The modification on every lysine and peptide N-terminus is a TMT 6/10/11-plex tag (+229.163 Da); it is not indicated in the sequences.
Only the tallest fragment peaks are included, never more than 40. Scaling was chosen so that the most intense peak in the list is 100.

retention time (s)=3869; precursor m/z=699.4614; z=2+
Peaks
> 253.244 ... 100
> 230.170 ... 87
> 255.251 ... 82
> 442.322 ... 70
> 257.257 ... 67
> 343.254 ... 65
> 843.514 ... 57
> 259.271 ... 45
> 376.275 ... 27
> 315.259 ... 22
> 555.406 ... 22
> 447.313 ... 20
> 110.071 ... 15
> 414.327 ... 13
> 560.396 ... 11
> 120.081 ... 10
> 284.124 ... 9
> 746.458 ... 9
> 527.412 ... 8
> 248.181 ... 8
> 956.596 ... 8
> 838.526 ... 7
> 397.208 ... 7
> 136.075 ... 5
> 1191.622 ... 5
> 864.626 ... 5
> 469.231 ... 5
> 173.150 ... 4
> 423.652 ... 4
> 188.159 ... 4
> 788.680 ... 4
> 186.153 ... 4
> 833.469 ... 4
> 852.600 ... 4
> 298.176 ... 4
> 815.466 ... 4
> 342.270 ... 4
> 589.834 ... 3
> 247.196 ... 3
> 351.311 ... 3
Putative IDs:
* LVLPGELAK (confidence 99%)
PTMs: only the fixed ones | Mass error: +1.7 ppm | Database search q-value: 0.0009 | Order not fixed by the main ion series: G5-E6
Fragment matches:
ion	m/z
y1	376.275
y2	447.313
y3	560.396
y5	746.458
y6	843.514
y7	956.596
b1	343.254
b2	442.322
b3	555.406
b6	838.526
a1	315.259
a2	414.327
a3	527.412
int. PGE	284.124
int. LPGE	397.208
whole tag	230.170

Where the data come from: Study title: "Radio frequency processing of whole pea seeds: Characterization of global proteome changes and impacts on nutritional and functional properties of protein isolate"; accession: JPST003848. Source organism: Lathyrus oleraceus subsp. oleraceus. Sample details: material: seed protein isolate. The proteins underwent trypsin digestion. Instrument: Q Exactive.